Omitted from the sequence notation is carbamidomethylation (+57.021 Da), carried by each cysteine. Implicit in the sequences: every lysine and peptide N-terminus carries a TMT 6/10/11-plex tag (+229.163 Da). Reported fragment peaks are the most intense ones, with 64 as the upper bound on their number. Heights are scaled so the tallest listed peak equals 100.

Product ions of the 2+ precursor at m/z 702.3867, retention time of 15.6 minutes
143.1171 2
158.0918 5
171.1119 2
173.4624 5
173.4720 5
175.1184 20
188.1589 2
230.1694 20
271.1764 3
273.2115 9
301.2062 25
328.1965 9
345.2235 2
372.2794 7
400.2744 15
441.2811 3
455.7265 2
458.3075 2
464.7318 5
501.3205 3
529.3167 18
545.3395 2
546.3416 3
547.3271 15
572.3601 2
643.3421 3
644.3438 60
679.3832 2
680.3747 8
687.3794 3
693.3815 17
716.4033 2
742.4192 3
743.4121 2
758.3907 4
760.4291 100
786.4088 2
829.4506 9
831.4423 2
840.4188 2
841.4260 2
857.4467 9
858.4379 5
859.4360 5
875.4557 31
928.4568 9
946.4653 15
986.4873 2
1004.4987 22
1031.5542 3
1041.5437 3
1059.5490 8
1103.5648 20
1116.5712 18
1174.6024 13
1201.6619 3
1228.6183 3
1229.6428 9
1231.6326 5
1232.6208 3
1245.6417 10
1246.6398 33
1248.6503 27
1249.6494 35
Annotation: {"y1+ +R": 175.1184, "y3+ +GI": 345.2235, "y4+ +I": 458.3075, "y5+ +S": 545.3395, "y8+ +GGT": 760.4291, "y9+ +N(deam)": 875.4557, "y10+ +E": 1004.4987, "y11+ +V": 1103.5648, "b1+ +A": 301.2062, "b2+ +V": 400.2744, "b3+ +E": 529.3167, "b4+ +N(deam)": 644.3438, "b6+ +GG": 758.3907, "b7+ +T": 859.4360, "b8+ +S": 946.4653, "b9+ +I": 1059.5490, "b10+ +G": 1116.5712, "b11+ +I": 1229.6428, "y1-NH3+": 158.0918, "y2-NH3+": 271.1764, "y3-NH3+": 328.1965, "y4-NH3+": 441.2811, "y8-H2O+": 742.4192, "y9-H2O+": 857.4467, "y10-H2O+": 986.4873, "b7-H2O+": 841.4260, "b8-H2O+": 928.4568, "b9-H2O+": 1041.5437, "a1+": 273.2115, "a2+": 372.2794, "a3+": 501.3205, "a7+": 831.4423, "a9+": 1031.5542, "a11+": 1201.6619, "p-H2O++": 693.3815, "internal IG-CO": 143.1171, "internal IG": 171.1119, "cleaved tag": 230.1694}
Match: AVEN(deam)GGTSIGIR (confidence 99%)
Molecular formula: C56[13C]4H103N16[15N]O21; Calculated monoisotopic mass: 1402.7619 Da; Error: -2.2 ppm; Share of listed intensity explained: 71%; Bonds covered: 10 of 11; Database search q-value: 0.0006; Protein match: Proteasome subunit alpha type (CTHT_0059300, G0SD84); Protein positions: 30-41; Taxon: Chaetomium thermophilum; Stretches of unproven order: none

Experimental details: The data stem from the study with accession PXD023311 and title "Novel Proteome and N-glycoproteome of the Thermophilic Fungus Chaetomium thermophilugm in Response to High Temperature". The material is from Thermochaetoides thermophila. Sample conditions: strain: CGMCC 3.17990; material: mycelium; medium: CCM medium; time: 3 days growth; temperature: 30, 50 and 55 °C mixed in one TMT set; fraction: 10. The digesting enzyme was trypsin. For these measurements the instrument was Q Exactive Plus and fragmentation was done by HCD.